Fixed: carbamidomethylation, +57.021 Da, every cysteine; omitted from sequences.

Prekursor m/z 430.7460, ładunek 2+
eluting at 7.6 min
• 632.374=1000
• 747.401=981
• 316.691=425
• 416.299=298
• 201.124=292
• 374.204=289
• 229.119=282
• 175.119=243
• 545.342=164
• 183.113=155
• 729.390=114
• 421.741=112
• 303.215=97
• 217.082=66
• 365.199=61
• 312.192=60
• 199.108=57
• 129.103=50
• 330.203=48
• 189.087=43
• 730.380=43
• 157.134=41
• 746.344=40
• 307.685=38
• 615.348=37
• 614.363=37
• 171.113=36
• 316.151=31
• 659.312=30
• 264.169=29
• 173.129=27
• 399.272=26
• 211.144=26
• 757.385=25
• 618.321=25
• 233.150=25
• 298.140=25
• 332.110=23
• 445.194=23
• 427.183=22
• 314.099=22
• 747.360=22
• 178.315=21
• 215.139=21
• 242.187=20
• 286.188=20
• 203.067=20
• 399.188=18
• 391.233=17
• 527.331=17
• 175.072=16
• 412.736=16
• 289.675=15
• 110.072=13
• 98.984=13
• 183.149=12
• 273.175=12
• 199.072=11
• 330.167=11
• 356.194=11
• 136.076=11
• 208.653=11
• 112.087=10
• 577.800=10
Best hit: IDSELRK
Confidence in the match: 0.60
Next best: DISELRK (0.15)
Annotated peaks for the leading candidate: 112.09 imm(R-NH3), 129.10 y1-H2O, 175.07 int. DS-CO, 189.09 int. SE-CO, 199.07 int. SE-H2O, 201.12 a2, 203.07 int. DS, 217.08 int. SE, 229.12 b2, 264.17 y4-H2O++, 273.18 y4++, 286.19 y2-NH3, 298.14 b3-H2O, 303.22 y2, 307.69 y5-H2O++, 314.10 int. DSE-H2O, 316.15 b3, 316.69 y5++, 330.17 int. SEL, 332.11 int. DSE, 365.20 y6-H2O++, 374.20 y6++, 399.27 y3-NH3, 416.30 y3, 421.74 p-H2O++, 427.18 b4-H2O, 445.19 b4, 527.33 y4-H2O, 545.34 y4, 614.36 y5-H2O, 615.35 y5-NH3, 632.37 y5, 729.39 y6-H2O, 730.38 y6-NH3, 747.40 y6

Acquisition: The sample material stems from Homo sapiens. Sample conditions: method: Orbitrap Fusion Lumos, trypsin digest, EThcD. The protein sample was treated with trypsin for digestion. Fragmentation type: HCD.